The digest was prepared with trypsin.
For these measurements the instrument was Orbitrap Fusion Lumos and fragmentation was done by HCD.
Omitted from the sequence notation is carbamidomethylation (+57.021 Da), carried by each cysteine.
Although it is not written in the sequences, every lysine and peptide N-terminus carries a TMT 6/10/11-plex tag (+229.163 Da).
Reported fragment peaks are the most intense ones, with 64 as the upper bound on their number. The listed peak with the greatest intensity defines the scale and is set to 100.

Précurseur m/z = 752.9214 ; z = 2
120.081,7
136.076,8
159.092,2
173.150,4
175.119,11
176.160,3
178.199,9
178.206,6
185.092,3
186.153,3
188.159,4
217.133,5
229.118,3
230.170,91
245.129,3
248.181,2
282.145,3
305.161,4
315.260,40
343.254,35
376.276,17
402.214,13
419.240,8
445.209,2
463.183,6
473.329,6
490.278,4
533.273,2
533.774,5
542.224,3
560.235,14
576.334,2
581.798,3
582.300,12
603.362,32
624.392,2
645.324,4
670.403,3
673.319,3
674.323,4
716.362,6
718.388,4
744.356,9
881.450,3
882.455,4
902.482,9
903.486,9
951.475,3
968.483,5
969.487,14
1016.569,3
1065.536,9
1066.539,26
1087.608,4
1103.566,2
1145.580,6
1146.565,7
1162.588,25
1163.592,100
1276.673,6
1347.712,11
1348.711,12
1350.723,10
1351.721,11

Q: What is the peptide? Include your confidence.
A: LPPSYDLAPFR
Assignment confidence: very strong, 99%

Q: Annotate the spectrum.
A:
120.081	Imm-F
136.076	Imm-Y
175.119	y1
230.170	whole tag
282.145	internal-PPS
305.161	y2-NH3
315.260	a1
343.254	b1
402.214	y3-NH3
419.240	y3
445.209	internal-PPSY
463.183	internal-PSYD
490.278	y4
533.273	y9^2
560.235	internal-PPSYD
581.798	y10^2
603.362	y5
624.392	b4
673.319	internal-PPSYDL
718.388	y6
881.450	y7
902.482	b6
903.486	b6+i
968.483	y8
1065.536	y9
1162.588	y10

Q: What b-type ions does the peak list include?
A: b1, b4 and b6.